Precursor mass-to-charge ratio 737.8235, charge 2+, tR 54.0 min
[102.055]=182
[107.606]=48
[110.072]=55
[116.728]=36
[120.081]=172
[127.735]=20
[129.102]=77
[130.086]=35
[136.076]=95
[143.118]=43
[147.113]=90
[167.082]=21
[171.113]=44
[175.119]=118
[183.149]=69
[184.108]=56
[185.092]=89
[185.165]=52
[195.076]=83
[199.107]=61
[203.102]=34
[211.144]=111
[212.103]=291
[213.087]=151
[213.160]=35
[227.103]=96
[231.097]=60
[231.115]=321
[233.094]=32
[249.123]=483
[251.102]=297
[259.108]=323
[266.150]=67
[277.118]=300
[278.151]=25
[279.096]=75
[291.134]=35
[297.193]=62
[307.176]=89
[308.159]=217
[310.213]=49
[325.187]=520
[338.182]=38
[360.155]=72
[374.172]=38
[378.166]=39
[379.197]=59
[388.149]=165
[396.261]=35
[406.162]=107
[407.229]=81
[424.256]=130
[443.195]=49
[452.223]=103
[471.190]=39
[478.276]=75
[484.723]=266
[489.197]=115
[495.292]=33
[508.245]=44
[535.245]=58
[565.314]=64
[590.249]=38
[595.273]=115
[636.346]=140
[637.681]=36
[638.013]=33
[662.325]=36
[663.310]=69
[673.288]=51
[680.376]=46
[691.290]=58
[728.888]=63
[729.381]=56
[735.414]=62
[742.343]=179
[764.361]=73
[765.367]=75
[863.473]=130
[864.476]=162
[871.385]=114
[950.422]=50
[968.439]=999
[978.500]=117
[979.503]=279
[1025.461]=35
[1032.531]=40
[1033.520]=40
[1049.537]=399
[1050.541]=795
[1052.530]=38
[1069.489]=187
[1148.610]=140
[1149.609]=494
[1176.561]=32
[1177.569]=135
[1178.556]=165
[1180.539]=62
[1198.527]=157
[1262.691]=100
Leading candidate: EFETPEFSETMK (0.99)
Mods: none
Explained intensity: 36%
Cleavages seen: 10 of 11
Protein match: Peptidoglycan-binding domain 1 protein (Pden_1240, A1B1F1)
Residues: 328-339
Protein's organism: Paracoccus denitrificans
Precursor neutral mass: 1473.632 Da
Marked peaks: 102.055: a1 | 120.081: imm(F) | 129.102: y1-H2O | 130.086: y1-NH3 | 147.113: y1 | 249.123: a2 | 259.108: b2-H2O | 277.118: b2 | 278.151: y2 | 374.172: internal PEF | 378.166: a3 | 379.197: y3 | 388.149: b3-H2O | 406.162: b3 | 484.723: y8++ | 489.197: b4-H2O | 508.245: y4 | 535.245: y9++ | 590.249: internal PEFSE | 595.273: y5 | 691.290: internal PEFSET | 742.343: y6 | 871.385: y7 | 950.422: y8-H2O | 968.439: y8 | 1069.489: y9 | 1198.527: y10
Likely co-fragmented peptide: NPLVADQVAINYR (2+, m/z 736.90): 175.119: y1 | 212.103: b2 | 325.187: b3 | 338.182: y2 | 424.256: b4 | 452.223: y3 | 495.292: b5 | 636.346: y5 | 735.414: y6 | 863.473: y7 | 978.500: y8 | 1049.537: y9 | 1148.610: y10

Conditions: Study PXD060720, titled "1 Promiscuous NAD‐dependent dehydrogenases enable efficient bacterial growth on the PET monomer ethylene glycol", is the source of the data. This one is from Paracoccus denitrificans SD1. Sample details: material: cells. Proteolytic enzyme: trypsin. The peptide ions were fragmented by HCD; the mass spectrometer was Orbitrap Exploris 480.